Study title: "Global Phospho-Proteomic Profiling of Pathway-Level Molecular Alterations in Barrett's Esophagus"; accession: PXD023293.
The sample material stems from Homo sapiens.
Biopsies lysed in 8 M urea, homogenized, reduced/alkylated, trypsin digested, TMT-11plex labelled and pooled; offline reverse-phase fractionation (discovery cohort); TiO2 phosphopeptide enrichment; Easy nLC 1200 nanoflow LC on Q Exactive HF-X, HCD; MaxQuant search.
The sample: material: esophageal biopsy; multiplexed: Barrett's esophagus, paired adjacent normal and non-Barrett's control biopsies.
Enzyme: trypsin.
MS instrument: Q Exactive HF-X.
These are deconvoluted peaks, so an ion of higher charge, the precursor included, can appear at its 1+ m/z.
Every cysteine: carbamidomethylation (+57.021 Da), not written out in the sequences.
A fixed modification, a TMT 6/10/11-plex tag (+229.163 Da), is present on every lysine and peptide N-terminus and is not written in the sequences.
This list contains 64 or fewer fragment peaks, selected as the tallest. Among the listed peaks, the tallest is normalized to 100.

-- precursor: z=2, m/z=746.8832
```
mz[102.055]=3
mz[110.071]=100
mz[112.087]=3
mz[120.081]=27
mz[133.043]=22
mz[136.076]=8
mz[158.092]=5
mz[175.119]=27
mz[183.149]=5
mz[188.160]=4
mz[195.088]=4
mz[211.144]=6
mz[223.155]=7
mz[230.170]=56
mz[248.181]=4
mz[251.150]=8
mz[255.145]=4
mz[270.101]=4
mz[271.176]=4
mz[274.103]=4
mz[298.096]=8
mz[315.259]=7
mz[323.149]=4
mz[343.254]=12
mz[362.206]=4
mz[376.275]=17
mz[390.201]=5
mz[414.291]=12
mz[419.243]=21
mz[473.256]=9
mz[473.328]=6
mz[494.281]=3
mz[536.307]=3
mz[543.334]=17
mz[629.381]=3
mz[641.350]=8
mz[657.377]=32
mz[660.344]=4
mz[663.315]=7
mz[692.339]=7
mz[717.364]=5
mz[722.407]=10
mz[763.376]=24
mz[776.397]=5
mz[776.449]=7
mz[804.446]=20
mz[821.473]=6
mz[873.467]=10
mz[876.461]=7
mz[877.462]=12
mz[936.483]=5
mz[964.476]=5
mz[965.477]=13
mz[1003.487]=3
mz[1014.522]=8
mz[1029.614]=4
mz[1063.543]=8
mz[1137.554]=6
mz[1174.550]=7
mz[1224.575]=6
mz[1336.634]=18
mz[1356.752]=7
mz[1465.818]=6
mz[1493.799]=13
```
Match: CLCLPGFSGPR (confidence 0.90)
Modified residues: only the fixed ones
Elemental formula: C62[13C]4H106N17[15N]O17S2
Calculated mass: 1491.7529 Da
Precursor mass error: -0.7 ppm
Bond coverage: 4 of 10
From protein: Basement membrane-specific heparan sulfate proteoglycan core protein (HSPG2, P98160)
Position in protein: 4164-4174
Precursor neutral mass: 1491.752 Da
Order not fixed by the main ion series: L2-C3, P5-P10
Fragment ions: 112.087 Imm-R-NH3, 120.081 Imm-F, 133.043 Imm-C(cam), 158.092 y1-NH3, 175.119 y1, 230.170 tag ion, 255.145 y2-NH3, 362.206 a1, 390.201 b1, 663.315 b3, 717.364 y7, 776.397 b4